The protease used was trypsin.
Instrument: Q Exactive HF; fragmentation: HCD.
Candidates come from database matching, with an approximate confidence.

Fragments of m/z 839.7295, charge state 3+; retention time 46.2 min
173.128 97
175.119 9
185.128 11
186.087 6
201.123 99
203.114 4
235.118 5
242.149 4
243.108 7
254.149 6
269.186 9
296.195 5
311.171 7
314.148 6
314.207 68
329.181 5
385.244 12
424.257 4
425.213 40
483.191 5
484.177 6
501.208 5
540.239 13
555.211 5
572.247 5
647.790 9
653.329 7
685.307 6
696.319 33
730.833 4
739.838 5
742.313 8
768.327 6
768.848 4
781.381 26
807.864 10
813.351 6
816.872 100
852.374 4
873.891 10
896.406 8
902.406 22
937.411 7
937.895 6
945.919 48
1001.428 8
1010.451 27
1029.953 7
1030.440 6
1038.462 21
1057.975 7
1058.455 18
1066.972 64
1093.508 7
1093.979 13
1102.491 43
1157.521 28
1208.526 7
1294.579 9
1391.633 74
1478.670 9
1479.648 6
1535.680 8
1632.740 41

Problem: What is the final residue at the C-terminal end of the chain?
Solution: Arginine, symbol R.

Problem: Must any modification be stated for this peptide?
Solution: No reportable modification.

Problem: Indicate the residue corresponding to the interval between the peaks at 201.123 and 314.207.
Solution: The spacing of 113.084 matches leucine or isoleucine (L/I), whose residue mass is 113.084.

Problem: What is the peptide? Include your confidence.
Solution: SILAGGQSGNPGSPHFNDQIDSYR, 99%

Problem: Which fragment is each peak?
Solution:
| m/z | ion |
|---|---|
| 175.12 | y1 |
| 425.21 | y3 |
| 540.24 | y4 |
| 653.33 | y5 |
| 781.38 | y6 |
| 896.41 | y7 |
| 1010.45 | y8 |
| 1157.52 | y9 |
| 1294.58 | y10 |
| 647.79 | y10++ |
| 1391.63 | y11 |
| 696.32 | y11++ |
| 1478.67 | y12 |
| 739.84 | y12++ |
| 1535.68 | y13 |
| 1632.74 | y14 |
| 816.87 | y14++ |
| 873.89 | y15++ |
| 902.41 | y16++ |
| 945.92 | y17++ |
| 1038.46 | y19++ |
| 1066.97 | y20++ |
| 1102.49 | y21++ |
| 201.12 | b2 |
| 314.21 | b3 |
| 385.24 | b4 |
| 730.83 | y12-H2O++ |
| 807.86 | y14-H2O++ |
| 937.41 | y17-NH3++ |
| 1001.43 | y18-NH3++ |
| 1029.95 | y19-NH3++ |
| 1057.98 | y20-H2O++ |
| 1058.46 | y20-NH3++ |
| 1093.98 | y21-NH3++ |
| 296.20 | b3-H2O |
| 424.26 | b5-H2O |
| 173.13 | a2 |
| 185.13 | internal LA |
| 186.09 | internal GQ |
| 235.12 | internal PH |
| 242.15 | internal QI |
| 243.11 | internal GGQ |

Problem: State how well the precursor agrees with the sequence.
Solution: The theoretical value, m/z 839.7300, yields a relative error of -0.5 ppm.